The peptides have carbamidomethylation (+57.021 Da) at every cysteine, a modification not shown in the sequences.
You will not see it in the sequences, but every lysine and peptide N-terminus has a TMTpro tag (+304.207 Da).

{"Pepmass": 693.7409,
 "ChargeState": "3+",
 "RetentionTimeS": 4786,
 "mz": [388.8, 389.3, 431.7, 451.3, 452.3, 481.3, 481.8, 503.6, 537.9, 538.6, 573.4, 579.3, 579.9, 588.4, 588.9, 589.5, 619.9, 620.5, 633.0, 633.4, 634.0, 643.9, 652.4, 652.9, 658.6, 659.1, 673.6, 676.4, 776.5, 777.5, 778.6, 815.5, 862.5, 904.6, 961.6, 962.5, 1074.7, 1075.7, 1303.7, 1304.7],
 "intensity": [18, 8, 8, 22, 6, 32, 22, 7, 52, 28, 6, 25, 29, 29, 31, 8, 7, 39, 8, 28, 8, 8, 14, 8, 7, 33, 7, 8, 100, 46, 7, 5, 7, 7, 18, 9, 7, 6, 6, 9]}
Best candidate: IQNAMVITQPDLK (confidence 0.99)
PTMs: only the fixed ones | Mass error: -2.2 ppm | Matched intensity: 56% | Bonds covered: 6 of 12 | Source protein: Putative lipoprotein (KY5_3735, A0A291QBB2) | Position in protein: 50-62 | Taxon: Streptomyces formicae | Measured neutral mass: 2078.201 Da
Assignments: 776.5 [y4]; 537.9 [b7^2]; 777.5 [y4 13C]; 481.3 [b6^2]; 588.4 [b8^2]; 579.3 [b8-18^2]; 451.3 [y1]; 961.6 [b6]; 388.8 [y4^2]; 652.4 [b9^2]; 962.5 [b6 13C]; 862.5 [b5]; 503.6 [y6^2]; 1074.7 [b7]; 904.6 [y5]; 1075.7 [b7 13C]; 1303.7 [b9]; 452.3 [y1 13C]

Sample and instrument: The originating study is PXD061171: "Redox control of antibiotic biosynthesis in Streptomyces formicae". This sample is of Streptomyces formicae origin. The proteins underwent trypsin digestion. Instrument used: Orbitrap Eclipse. Fragmentation used: CID. The fragment scans are low resolution (about ±0.5 m/z).